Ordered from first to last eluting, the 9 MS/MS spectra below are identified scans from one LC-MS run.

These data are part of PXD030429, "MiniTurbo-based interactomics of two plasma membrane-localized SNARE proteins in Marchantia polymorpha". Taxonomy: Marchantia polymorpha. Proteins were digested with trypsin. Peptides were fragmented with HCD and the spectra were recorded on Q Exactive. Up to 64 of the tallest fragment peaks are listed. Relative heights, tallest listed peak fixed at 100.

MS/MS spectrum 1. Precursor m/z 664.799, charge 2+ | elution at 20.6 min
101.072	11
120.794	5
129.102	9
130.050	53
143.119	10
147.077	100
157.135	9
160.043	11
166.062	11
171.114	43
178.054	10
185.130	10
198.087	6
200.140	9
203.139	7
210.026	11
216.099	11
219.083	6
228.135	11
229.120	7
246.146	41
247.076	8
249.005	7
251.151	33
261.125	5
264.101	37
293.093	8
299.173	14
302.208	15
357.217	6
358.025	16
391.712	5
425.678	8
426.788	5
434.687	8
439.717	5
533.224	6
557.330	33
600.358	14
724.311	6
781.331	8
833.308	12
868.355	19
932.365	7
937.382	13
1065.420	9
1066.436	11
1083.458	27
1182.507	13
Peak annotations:
mz,ion
101.072,Q immonium
130.050,y1-NH3
147.077,y1
198.087,SQ-H2O internal
216.099,SQ internal
228.135,y2-H2O
229.120,y2-NH3
246.146,y2
251.151,b2
425.678,b8-H2O(2+)
434.687,b8(2+)
533.224,b10-H2O(2+)
724.311,b6
781.331,b7
937.382,b9-H2O
1066.436,b10-NH3
1083.458,b10
Top hit: IHPTDC[Carbamidomethyl]GSSQVQ
Estimated probability: 99%

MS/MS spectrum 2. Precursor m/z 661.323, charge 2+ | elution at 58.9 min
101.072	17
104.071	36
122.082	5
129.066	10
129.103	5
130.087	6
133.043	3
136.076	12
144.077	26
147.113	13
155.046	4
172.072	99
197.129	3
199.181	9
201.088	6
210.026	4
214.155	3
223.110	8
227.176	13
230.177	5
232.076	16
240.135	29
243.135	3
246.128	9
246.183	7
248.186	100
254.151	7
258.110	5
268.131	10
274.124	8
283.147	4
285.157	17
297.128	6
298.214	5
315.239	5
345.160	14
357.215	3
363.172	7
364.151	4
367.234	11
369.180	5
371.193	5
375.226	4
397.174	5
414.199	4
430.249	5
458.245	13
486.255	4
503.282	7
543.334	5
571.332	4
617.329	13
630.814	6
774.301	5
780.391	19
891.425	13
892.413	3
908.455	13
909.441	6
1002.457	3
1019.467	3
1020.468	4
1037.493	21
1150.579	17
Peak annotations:
mz,ion
101.072,Q immonium
129.103,y1-H2O
130.087,y1-NH3
136.076,Y immonium
144.077,a1
147.113,y1
172.072,b1
243.135,IE internal
246.183,y2
258.110,EQ internal
268.131,b2-NH3
285.157,b2
357.215,y3-H2O
371.193,IEQ internal
375.226,y3
397.174,b3-NH3
414.199,b3
486.255,y4-NH3
503.282,y4
617.329,y5
780.391,y6
891.425,y7-NH3
908.455,y7
1020.468,y8-NH3
1037.493,y8
1150.579,y9
Top hit: [Carbamyl]-QIEQYNQEVK
Estimated probability: 85%

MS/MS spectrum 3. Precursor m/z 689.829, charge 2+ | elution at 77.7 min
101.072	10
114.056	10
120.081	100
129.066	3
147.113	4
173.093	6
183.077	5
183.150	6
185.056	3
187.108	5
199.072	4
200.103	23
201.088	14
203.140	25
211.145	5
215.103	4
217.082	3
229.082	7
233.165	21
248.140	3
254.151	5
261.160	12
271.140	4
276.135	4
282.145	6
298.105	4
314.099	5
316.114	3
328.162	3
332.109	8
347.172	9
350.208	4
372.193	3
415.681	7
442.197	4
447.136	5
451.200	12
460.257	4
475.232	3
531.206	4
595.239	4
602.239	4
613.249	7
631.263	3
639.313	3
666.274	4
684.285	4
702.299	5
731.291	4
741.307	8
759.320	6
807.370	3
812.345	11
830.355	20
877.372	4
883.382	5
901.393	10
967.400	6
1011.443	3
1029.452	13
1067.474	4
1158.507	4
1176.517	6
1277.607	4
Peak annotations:
mz,ion
101.072,Q immonium
120.081,F immonium
129.066,AG internal
173.093,a2
183.077,b2-H2O
187.108,VD-CO internal
199.072,DT-H2O internal
200.103,AQ internal
201.088,b2
203.140,y2
215.103,VD internal
217.082,DT internal
233.165,FI-CO internal
248.140,QF-CO internal
261.160,FI internal
271.140,AAQ internal
276.135,QF internal
282.145,b3-H2O
314.099,DDT-H2O internal
328.162,GAAQ internal
332.109,DDT internal
347.172,AQF internal
350.208,y3
460.257,y4-H2O
613.249,b6-H2O
631.263,b6
684.285,b7-H2O
702.299,b7
741.307,b8-H2O
759.320,b8
812.345,b9-H2O
830.355,b9
883.382,b10-H2O
901.393,b10
1011.443,b11-H2O
1029.452,b11
1158.507,b12-H2O
1176.517,b12
Top hit: EAVDDTAGAAQFIA
Estimated probability: 99%

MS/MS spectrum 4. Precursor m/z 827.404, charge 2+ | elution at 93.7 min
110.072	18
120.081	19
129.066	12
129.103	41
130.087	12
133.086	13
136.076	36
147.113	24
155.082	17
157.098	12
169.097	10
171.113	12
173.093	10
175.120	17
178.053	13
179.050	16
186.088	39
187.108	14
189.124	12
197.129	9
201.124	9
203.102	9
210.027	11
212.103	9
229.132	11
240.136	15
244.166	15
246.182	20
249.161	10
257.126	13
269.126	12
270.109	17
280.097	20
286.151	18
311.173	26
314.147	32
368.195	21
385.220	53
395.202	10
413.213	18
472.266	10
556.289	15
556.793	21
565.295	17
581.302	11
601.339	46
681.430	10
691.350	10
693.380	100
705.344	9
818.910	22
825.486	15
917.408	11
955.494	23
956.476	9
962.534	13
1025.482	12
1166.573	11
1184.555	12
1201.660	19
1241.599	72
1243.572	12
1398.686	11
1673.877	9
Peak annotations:
mz,ion
129.066,b2
136.076,Y immonium
171.113,y2-H2O
186.088,b3
189.124,y2
229.132,a4
257.126,b4
286.151,a5
314.147,b5
385.220,a6
395.202,b6-H2O
413.213,b6
955.494,y8
1166.573,y11-H2O
1184.555,y11
1241.599,y12
Top hit: AGGAGVGGGDGLRNYYLG
Estimated probability: 90%

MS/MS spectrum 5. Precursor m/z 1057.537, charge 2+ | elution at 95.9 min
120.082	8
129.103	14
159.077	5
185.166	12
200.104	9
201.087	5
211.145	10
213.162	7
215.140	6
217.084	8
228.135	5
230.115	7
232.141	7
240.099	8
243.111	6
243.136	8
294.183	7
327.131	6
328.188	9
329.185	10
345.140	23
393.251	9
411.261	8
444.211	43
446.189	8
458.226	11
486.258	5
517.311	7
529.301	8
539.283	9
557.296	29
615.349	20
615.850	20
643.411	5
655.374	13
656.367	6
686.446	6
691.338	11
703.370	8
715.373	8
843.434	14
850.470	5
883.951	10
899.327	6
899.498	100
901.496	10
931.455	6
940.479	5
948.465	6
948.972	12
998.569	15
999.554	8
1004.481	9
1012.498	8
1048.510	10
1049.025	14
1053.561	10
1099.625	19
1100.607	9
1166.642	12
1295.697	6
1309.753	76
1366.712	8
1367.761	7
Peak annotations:
mz,ion
201.087,y2-NH3
446.189,b4
715.373,b6
843.434,b7
883.951,b16(2+)
940.479,b8
948.465,b17(2+)
948.972,b17(2+) isotope
1012.498,b18(2+)
1048.510,precursor-NH3(2+)
1053.561,b9
1166.642,b10
1295.697,b11
1366.712,b12
Top hit: SKDDLRQPLLEASANQEQA selected as M+1
Estimated probability: 90%

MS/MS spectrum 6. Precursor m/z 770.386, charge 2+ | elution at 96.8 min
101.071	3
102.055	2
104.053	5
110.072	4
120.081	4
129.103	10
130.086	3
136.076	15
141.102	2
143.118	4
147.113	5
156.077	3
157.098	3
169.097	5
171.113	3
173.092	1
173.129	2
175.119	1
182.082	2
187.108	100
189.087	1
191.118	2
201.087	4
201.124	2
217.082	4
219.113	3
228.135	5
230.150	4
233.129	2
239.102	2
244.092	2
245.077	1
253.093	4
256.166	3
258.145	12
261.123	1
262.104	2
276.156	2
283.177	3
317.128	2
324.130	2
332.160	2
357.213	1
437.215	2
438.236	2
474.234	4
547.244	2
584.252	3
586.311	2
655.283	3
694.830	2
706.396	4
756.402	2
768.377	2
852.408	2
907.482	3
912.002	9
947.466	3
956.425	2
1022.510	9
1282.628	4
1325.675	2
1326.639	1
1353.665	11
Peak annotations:
mz,ion
101.071,Q immonium
104.053,M immonium
110.072,H immonium
136.076,Y immonium
143.118,a2
169.097,y2-H2O
171.113,b2
187.108,y2
228.135,b3
233.129,PY-CO internal
253.093,HD internal
258.145,y3
261.123,PY internal
317.128,GMQ internal
324.130,AHD internal
332.160,PYA internal
437.215,IAHD internal
907.482,b9
1022.510,b10
1282.628,b12
1325.675,a13
1353.665,b13
Top hit: GLGMQVIAHDPYAPA
Estimated probability: 99%

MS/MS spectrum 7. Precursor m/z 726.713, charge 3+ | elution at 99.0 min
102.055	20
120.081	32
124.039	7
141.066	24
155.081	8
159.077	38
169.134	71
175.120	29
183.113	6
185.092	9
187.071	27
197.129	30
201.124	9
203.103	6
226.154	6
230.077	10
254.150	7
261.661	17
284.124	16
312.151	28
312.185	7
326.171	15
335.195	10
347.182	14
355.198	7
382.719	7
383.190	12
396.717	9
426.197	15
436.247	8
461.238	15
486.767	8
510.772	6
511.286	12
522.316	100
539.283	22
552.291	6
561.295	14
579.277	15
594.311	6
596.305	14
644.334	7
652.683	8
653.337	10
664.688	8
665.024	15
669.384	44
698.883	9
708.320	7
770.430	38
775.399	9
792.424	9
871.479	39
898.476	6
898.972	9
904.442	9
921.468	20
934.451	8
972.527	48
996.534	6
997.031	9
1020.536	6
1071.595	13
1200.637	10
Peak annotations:
mz,ion
102.055,E immonium
120.081,F immonium
155.081,GP internal
159.077,a2
169.134,PV-CO internal
175.120,y1
183.113,VT-H2O internal
185.092,TT-H2O internal
187.071,b2
197.129,PV internal
201.124,VT internal
203.103,TT internal
230.077,DN internal
254.150,GPV internal
261.661,y4(2+)
284.124,b3
326.171,EPV internal
335.195,y5(2+)
355.198,a4
383.190,b4
426.197,PVDN internal
436.247,y7(2+)
486.767,y8(2+)
522.316,y4
539.283,PVDNL internal
596.305,PVDNLG internal
664.688,y18(3+)
665.024,y18(3+) isotope
669.384,y5
698.883,y12(2+)
708.320,b7-NH3
770.430,y6
871.479,y7
898.476,y16(2+)
898.972,y16(2+) isotope
972.527,y8
996.534,y18(2+)
997.031,y18(2+) isotope
1071.595,y9
1200.637,y10
Top hit: GEPVDNLGPVEVTTTFPIHR
Estimated probability: 99%

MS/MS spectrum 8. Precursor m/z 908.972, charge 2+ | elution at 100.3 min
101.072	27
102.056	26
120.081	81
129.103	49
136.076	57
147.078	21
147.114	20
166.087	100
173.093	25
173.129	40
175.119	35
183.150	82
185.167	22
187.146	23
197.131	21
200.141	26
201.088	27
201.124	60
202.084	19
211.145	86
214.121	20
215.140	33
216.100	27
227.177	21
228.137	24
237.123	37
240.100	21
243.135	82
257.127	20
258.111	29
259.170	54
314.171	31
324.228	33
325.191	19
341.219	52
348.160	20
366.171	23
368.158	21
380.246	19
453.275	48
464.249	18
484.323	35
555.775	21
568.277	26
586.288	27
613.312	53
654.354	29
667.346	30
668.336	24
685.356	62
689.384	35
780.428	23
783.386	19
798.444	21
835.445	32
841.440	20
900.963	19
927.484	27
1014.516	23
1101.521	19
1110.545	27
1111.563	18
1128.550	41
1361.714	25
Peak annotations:
mz,ion
101.072,Q immonium
102.056,E immonium
120.081,F immonium
166.087,y1
173.129,a2
201.124,b2
237.123,y2
314.171,LEA internal
324.228,PLL internal
325.191,NPL internal
341.219,QVL internal
348.160,y3-H2O
366.171,y3
453.275,PLLE internal
568.277,b5-H2O
586.288,b5
667.346,b6-H2O
668.336,b6-NH3
685.356,b6
689.384,y6
780.428,b7-H2O
798.444,b7
927.484,b8
1014.516,b9
1110.545,b10-H2O
1128.550,b10
Top hit: TVEQQVLESNPLLEAF
Estimated probability: 99%

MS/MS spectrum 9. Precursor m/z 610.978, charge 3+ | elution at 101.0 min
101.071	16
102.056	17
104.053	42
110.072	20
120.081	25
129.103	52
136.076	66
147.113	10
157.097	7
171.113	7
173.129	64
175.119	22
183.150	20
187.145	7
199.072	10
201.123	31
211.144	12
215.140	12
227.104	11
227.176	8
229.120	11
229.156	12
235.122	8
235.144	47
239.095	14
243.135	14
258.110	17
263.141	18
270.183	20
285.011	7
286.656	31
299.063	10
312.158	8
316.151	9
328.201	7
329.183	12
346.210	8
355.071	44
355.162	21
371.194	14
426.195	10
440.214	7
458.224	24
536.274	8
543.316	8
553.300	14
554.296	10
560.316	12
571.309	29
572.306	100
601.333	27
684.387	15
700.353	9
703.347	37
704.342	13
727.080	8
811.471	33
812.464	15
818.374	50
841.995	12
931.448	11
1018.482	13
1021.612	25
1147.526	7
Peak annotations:
mz,ion
101.071,Q immonium
102.056,E immonium
104.053,M immonium
129.103,y1-H2O
147.113,y1
173.129,a2
201.123,b2
215.140,EL-CO internal
227.104,PE internal
227.176,LI internal
229.120,y4-H2O(2+)
243.135,EL internal
258.110,QE internal
286.656,y5(2+)
312.158,b3-NH3
316.151,SLD internal
329.183,b3
346.210,y3
355.162,PEQ internal
371.194,LQE internal
440.214,b4-H2O
458.224,b4
543.316,a5
553.300,b5-H2O
554.296,y5-H2O
571.309,b5
572.306,y5
684.387,b6
703.347,y6
818.374,y7
931.448,y8
1018.482,y9
1147.526,y10
Top hit: SLQELIESLDMPEQAK
Estimated probability: 99%